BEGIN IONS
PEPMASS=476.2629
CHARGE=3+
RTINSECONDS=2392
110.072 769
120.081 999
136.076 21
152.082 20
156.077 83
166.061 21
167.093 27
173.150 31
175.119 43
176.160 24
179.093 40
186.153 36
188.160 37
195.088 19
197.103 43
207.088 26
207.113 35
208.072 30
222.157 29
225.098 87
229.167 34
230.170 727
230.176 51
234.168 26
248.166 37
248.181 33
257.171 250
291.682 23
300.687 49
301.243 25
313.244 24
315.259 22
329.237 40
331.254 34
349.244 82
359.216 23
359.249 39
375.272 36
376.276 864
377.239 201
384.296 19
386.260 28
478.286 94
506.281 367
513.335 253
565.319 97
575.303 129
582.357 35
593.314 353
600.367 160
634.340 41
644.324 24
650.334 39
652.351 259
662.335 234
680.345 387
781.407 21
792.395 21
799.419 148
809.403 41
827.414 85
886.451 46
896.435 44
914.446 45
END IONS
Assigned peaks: y1 +K[TMT6plex] 376.276, y2 +H 513.335, y2 2+ 257.171, y3 +S 600.367, y3 2+ 300.687, b1 +[TMT6plex]-F 377.239, b2 +E 506.281, b3 +S 593.314, b4 +S 680.345, b5 +F 827.414, b6 +S 914.446, y1-NH3 359.249, y3-H2O 582.357, y3-H2O 2+ 291.682, b3-H2O 575.303, b4-H2O 662.335, b5-H2O 809.403, b6-H2O 896.435, a1 349.244, a2 478.286, a3 565.319, a4 652.351, a5 799.419, a6 886.451, int SH-CO 197.103, int SH-H2O 207.088, int SH 225.098, immonium H 110.072, immonium F 120.081, cleaved tag 230.170
Sequence: [TMT6plex]-FESSFSHK[TMT6plex], high, 99%
Modified residues: a TMT 6/10/11-plex tag on the N-terminus and a TMT 6/10/11-plex tag on K8
Calculated monoisotopic mass: 1425.7658 Da
Mass error: +0.7 ppm
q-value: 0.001
Source protein: Ubiquitin-like modifier-activating enzyme 6 (UBA6, A0AVT1)
Position in protein: 645-652
Protein's organism: Homo sapiens
Residues the ladder does not order: none

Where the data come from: The sample was taken from Homo sapiens. The sample: run type: fraction series; material: cells; fraction: 7. Peptides were produced with trypsin as the protease. Instrument: Q Exactive HF (fragmentation by HCD).